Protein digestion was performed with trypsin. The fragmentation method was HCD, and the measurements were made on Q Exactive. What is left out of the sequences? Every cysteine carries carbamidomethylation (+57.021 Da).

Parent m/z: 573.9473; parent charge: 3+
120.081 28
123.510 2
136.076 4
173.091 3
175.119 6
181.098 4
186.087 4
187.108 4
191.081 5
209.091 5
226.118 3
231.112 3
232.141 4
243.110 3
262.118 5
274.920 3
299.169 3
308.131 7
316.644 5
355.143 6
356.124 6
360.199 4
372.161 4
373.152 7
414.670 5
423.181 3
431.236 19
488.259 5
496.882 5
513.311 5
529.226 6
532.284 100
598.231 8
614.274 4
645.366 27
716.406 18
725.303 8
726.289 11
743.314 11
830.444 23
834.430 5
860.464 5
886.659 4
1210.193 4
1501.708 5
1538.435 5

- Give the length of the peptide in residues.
  Peptide length = 15 residues.

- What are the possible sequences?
  QPM[Oxidation]QNQFNAITAQGR (prob. 0.99)

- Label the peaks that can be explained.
  immonium F 120.081 | TA internal 173.091 | y1 175.119 | NA internal 186.087 | b2-NH3 209.091 | b2 226.118 | y2 232.141 | QN internal 243.110 | FN internal 262.118 | NAI internal 299.169 | b3-H2O 355.143 | b3-NH3 356.124 | y3 360.199 | b3 373.152 | y4 431.236 | y5 532.284 | b5-NH3 598.231 | y6 645.366 | y7 716.406 | b6-H2O 725.303 | b6-NH3 726.289 | b6 743.314 | y8 830.444

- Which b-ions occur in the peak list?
  b2, b3 and b6.